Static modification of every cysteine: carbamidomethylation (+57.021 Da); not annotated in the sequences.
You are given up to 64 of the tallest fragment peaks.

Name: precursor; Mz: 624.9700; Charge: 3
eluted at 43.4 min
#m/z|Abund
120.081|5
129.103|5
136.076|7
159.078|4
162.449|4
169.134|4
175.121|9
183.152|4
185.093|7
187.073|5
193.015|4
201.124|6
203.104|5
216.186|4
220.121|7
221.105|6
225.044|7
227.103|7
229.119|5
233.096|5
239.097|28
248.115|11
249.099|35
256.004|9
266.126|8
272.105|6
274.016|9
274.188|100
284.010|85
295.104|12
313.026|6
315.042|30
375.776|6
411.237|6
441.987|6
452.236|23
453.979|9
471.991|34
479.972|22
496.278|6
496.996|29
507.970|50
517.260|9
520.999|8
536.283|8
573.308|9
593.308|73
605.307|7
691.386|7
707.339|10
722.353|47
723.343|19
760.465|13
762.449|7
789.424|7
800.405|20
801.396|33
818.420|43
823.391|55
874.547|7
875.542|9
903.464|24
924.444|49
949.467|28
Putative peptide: QHPELGVGMTTEGFDVR (firm, 99%)
Mods: none
Calculated mass: 1871.8836 Da
Mass error: +2.4 ppm
Matched intensity: 50%
Cleavages seen: 10 of 16
Source protein: Intraflagellar transport protein 70A (IFT70A, Q86WT1)
Position in protein: 221-237
Observed mass: 1871.888 Da
Order taken from the database: Q1-H2, P3-L5, G6-G8, F14-D15
Fragment matches:
  120.081 imm(F)
  159.078 EG-CO internal
  175.121 y1
  185.093 TT-H2O internal
  187.073 EG internal
  203.104 TT internal
  227.103 PE internal
  233.096 MT internal
  248.115 b2-H2O
  249.099 b2-NH3
  266.126 b2
  274.188 y2
  496.278 PELGV internal
  536.283 y4
  593.308 y5
  605.307 b5
  722.353 y6
  800.405 b8-H2O
  801.396 b8-NH3
  818.420 b8
  823.391 y7
  924.444 y8
  949.467 b9

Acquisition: The origin of the sample is Homo sapiens. The protease here was trypsin. Fragmentation = HCD.